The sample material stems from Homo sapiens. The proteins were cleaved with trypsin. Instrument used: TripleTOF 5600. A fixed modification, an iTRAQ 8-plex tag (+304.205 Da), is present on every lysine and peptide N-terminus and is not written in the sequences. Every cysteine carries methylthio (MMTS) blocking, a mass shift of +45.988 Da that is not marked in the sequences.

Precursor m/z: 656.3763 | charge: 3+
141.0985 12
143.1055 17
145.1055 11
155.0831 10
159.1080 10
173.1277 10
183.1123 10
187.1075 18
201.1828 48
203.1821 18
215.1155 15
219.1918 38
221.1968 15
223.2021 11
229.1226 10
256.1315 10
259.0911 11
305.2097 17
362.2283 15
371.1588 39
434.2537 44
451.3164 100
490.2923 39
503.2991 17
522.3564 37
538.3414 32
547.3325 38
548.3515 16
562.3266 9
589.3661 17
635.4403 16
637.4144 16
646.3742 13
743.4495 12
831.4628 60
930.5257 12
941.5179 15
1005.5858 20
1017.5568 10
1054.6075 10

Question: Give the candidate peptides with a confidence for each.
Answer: EIPVESIEEVSK
Estimated confidence: 0.99

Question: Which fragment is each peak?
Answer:
305.2097  whole tag
434.2537  b1
451.3164  y1
538.3414  y2
547.3325  b2
637.4144  y3
743.4495  b4
941.5179  b6-H2O
1054.6075  b7-H2O

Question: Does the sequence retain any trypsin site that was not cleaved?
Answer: Count: 0.

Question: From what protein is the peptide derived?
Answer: Protein O-GlcNAcase (OGA, O60502), residues 258 to 269.